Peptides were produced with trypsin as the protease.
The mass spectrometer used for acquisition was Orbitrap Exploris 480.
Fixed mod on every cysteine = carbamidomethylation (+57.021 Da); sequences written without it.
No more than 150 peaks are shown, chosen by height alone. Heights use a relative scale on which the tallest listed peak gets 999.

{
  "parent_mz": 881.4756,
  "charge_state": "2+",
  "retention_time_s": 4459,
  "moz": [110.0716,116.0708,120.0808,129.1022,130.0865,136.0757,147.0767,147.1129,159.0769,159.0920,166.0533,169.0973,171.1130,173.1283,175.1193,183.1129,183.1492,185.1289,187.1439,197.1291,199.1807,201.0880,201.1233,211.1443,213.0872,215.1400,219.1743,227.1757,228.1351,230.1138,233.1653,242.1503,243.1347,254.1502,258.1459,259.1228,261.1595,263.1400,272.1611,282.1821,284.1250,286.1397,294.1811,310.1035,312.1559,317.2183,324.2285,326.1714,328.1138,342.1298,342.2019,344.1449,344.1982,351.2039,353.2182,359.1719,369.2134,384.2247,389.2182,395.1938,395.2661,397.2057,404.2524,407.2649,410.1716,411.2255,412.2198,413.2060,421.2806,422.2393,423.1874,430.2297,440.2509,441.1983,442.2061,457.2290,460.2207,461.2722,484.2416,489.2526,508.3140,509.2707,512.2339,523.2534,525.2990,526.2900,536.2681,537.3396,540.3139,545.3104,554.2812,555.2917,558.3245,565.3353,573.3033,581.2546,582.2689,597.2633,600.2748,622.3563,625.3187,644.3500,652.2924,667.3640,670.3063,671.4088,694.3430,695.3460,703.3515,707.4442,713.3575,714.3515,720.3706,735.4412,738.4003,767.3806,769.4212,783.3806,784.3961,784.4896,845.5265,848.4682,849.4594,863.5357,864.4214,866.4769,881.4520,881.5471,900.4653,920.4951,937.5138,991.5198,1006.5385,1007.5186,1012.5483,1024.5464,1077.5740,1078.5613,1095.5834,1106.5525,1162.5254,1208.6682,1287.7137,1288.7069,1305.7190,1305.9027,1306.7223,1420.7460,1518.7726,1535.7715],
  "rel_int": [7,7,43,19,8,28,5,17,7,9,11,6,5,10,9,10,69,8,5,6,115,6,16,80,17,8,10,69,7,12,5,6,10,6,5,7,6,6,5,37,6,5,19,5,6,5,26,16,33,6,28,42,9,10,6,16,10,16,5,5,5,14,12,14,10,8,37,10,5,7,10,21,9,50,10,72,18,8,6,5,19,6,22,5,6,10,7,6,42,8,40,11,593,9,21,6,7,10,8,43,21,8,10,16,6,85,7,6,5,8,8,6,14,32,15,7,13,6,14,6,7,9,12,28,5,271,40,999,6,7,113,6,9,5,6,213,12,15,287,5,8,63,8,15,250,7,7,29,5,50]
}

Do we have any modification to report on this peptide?
No, nothing to report.

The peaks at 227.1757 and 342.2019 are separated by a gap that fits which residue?
Observed 115.0262, residue mass 115.0269, matched to aspartate (D).

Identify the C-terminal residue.
Lysine, symbol K.

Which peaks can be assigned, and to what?
147.1129 -> y1, 294.1811 -> y2, 407.2649 -> y3, 508.3140 -> y4, 622.3563 -> y5, 769.4212 -> y6, 866.4769 -> y7, 937.5138 -> y8, 1024.5464 -> y9, 1095.5834 -> y10, 1208.6682 -> y11, 1305.7190 -> y12, 1420.7460 -> y13, 1535.7715 -> y14, 227.1757 -> b2, 342.2019 -> b3, 457.2290 -> b4, 554.2812 -> b5, 667.3640 -> b6, 738.4003 -> b7, 129.1022 -> y1-H2O, 130.0865 -> y1-NH3, 848.4682 -> y7-H2O, 920.4951 -> y8-NH3, 1006.5385 -> y9-H2O, 1007.5186 -> y9-NH3, 1077.5740 -> y10-H2O, 1078.5613 -> y10-NH3, 1287.7137 -> y12-H2O, 536.2681 -> b5-H2O, 199.1807 -> a2, 526.2900 -> a5, 159.0769 -> internal-AS, 169.0973 -> internal-AP, 183.1492 -> internal-PI-CO, 185.1289 -> internal-IA, 187.1439 -> internal-TL-CO, 197.1291 -> internal-TL-H2O, 211.1443 -> internal-PI, 213.0872 -> internal-DP, 215.1400 -> internal-TL, 230.1138 -> internal-ASA, 233.1653 -> internal-LF-CO, 254.1502 -> internal-IAS-H2O, 261.1595 -> internal-LF, 272.1611 -> internal-IAS, 282.1821 -> internal-PIA, 326.1714 -> internal-DPI, 328.1138 -> internal-DDP, 344.1449 -> internal-LDD, 359.1719 -> internal-PFN, 369.2134 -> internal-PIAS, 397.2057 -> internal-DPIA, 440.2509 -> internal-PIASA, 441.1983 -> internal-LDDP, 460.2207 -> internal-PFNT, 573.3033 -> internal-PFNTL, 720.3706 -> internal-PFNTLF, 120.0808 -> imm F, 442.2061 -> internal-LDDP isotope, 1306.7223 -> y12 isotope

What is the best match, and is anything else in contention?
ILDDPIASAPFNTLFK
Confidence: near certain, 99%

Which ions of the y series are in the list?
y1, y2, y3, y4, y5, y6, y7, y8, y9, y10, y11, y12, y13 and y14.